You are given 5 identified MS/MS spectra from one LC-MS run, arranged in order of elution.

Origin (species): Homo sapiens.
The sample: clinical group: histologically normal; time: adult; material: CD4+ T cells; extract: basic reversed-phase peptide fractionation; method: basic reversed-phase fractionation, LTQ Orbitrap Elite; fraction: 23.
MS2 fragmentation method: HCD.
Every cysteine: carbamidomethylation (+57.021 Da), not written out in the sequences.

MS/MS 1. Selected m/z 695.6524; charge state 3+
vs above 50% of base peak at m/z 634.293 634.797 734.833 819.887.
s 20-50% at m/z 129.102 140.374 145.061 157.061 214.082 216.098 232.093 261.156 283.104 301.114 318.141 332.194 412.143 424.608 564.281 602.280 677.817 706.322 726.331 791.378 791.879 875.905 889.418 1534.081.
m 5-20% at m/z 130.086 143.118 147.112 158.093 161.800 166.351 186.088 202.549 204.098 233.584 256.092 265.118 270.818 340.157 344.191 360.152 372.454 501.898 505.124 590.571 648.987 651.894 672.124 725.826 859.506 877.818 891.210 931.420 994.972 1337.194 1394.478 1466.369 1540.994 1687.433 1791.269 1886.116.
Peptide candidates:
* SGSSQGLGGSPGSHSHTTMANK [almost certain]
PTMs: none
Matched intensity: 55%
Observed mass: 2083.935 Da
Annotation:
- y1-H2O, 129.102
- y1-NH3, 130.086
- b2, 145.061
- y1, 147.112
- int QG-CO, 158.093
- int QG, 186.088
- a3, 204.098
- b3-H2O, 214.082
- int SQ, 216.098
- b3, 232.093
- y2, 261.156
- b4-H2O, 301.114
- y3, 332.194
- int GSSQ, 360.152
- y5, 564.281
- y12^2+, 634.293
- y12^2+ iso1, 634.797
- y13^2+, 677.817
- y14^2+, 706.322
- y15-H2O^2+, 725.826
- y15-H2O^2+ iso1, 726.331
- y15^2+, 734.833
- y16^2+, 791.378
- y16^2+ iso1, 791.879
- y17^2+, 819.887
- y8, 889.418

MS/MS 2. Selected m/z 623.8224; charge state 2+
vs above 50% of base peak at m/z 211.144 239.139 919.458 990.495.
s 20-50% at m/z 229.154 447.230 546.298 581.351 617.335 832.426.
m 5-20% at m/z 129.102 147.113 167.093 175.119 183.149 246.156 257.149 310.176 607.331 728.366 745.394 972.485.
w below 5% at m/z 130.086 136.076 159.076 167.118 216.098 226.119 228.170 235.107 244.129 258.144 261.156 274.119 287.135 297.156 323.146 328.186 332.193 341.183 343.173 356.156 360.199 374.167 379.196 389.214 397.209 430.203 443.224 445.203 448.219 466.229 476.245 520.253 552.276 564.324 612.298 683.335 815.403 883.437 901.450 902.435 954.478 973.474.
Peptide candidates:
* (ac)-TLASSQAVSNAR [almost certain]
PTMs: acetylation on the N-terminus
Matched intensity: 69%
Observed mass: 1245.630 Da
Annotation:
- int AS, 159.076
- y1, 175.119
- int SQ, 216.098
- a2, 229.154
- b2-H2O, 239.139
- y2, 246.156
- b2, 257.149
- int AVS, 258.144
- int SQA, 287.135
- b3-H2O, 310.176
- b3, 328.186
- y3-NH3, 343.173
- y3, 360.199
- int ASSQ, 374.167
- b4-H2O, 397.209
- y4-NH3, 430.203
- y4, 447.230
- y5, 546.298
- b6-H2O, 612.298
- y6, 617.335
- b7-H2O, 683.335
- y7-NH3, 728.366
- y7, 745.394
- y8-NH3, 815.403
- y8, 832.426
- y9-H2O, 901.450
- y9-NH3, 902.435
- y9, 919.458
- y10-H2O, 972.485
- y10-NH3, 973.474
- y10, 990.495

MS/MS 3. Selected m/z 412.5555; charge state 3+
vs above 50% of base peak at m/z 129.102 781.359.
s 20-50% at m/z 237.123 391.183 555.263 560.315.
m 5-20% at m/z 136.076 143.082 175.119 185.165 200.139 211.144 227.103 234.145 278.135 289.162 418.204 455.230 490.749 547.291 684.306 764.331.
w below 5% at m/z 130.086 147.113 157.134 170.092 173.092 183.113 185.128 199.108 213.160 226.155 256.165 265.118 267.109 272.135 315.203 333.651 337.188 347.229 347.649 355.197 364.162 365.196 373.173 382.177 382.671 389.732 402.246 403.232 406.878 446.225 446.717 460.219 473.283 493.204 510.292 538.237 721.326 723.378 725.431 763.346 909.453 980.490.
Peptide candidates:
* (carb)-VLAKPEHENR [almost certain]
PTMs: carbamylation on the N-terminus
Matched intensity: 63%
Observed mass: 1234.645 Da
Annotation:
- b1, 143.082
- int LA-CO, 157.134
- y1, 175.119
- int LA, 185.128
- int PE-CO, 199.108
- int AK, 200.139
- int KP, 226.155
- int PE, 227.103
- b2, 256.165
- int EH, 267.109
- y2-NH3, 272.135
- y4^2+, 278.135
- y2, 289.162
- y5-H2O^2+, 333.651
- int KPE-H2O, 337.188
- int KPE, 355.197
- int PEH, 364.162
- y9^3+, 365.196
- y6-H2O^2+, 382.177
- y6-NH3^2+, 382.671
- y6^2+, 391.183
- prec-NH3^3+, 406.878
- y3, 418.204
- y7-H2O^2+, 446.225
- y7-NH3^2+, 446.717
- y7^2+, 455.230
- y8^2+, 490.749
- int PEHE, 493.204
- y4-NH3, 538.237
- y9^2+, 547.291
- y4, 555.263
- y5, 684.306
- y6-H2O, 763.346
- y6-NH3, 764.331
- y6, 781.359
- y7, 909.453
- y8, 980.490

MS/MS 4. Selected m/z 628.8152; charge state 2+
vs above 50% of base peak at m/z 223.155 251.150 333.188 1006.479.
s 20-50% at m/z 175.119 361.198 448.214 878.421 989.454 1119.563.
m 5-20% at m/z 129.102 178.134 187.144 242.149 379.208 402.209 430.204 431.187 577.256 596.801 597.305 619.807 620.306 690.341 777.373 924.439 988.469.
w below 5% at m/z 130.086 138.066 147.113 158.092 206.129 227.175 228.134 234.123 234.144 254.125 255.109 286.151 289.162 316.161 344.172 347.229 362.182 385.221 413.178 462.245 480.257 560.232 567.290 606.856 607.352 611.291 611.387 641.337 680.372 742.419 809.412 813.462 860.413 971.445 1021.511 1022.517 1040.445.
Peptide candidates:
* HLQTSLEN(deam)GTR [almost certain]
PTMs: deamidation on N8
Matched intensity: 83%
Observed mass: 1255.616 Da
Annotation:
- y1-NH3, 158.092
- y1, 175.119
- a2, 223.155
- int LQ, 242.149
- b2, 251.150
- y3-NH3, 316.161
- y3, 333.188
- b3-H2O, 361.198
- b3-NH3, 362.182
- b3, 379.208
- y4-H2O, 430.204
- y4-NH3, 431.187
- y4, 448.214
- b4-H2O, 462.245
- b4, 480.257
- y5-NH3, 560.232
- b5, 567.290
- y5, 577.256
- prec-H2O^2+, 619.807
- prec-NH3^2+, 620.306
- b6, 680.372
- y6, 690.341
- y7, 777.373
- b7, 809.412
- y8-H2O, 860.413
- y8, 878.421
- b8, 924.439
- y9-H2O, 988.469
- y9-NH3, 989.454
- y9, 1006.479
- y10, 1119.563

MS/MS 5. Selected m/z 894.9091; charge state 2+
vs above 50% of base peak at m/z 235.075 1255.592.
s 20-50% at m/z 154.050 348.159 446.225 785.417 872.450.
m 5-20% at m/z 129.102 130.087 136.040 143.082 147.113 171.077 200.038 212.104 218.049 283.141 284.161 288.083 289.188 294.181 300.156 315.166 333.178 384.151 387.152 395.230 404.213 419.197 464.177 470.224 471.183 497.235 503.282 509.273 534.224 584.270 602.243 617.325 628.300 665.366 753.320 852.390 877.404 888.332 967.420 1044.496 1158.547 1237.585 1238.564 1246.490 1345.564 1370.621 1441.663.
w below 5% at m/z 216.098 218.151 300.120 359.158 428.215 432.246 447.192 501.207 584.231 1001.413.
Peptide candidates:
* SM(ox)LADPNGDSPANVDAAK [almost certain]
PTMs: oxidation on M2
Matched intensity: 68%
Observed mass: 1787.804 Da
Annotation:
- y1-H2O, 129.102
- y1-NH3, 130.087
- int AA, 143.082
- y1, 147.113
- b2-CH4SO, 171.077
- int PN, 212.104
- y2, 218.151
- b2, 235.075
- int PAN, 283.141
- b3-CH4SO, 284.161
- y3, 289.188
- int DSP, 300.120
- int LAD, 300.156
- b3, 348.159
- int DPNG, 384.151
- y4, 404.213
- b4, 419.197
- y9-NH3^2+, 428.215
- int M(ox)LAD, 447.192
- b5-CH4SO, 470.224
- int PNGDS, 471.183
- int PANVD, 497.235
- y5, 503.282
- b5, 534.224
- y6, 617.325
- y13^2+, 628.300
- y8, 785.417
- y9, 872.450
- y11, 1044.496
- y12, 1158.547
- y13-H2O, 1237.585
- y13-NH3, 1238.564
- y13, 1255.592
- y14, 1370.621
- y15, 1441.663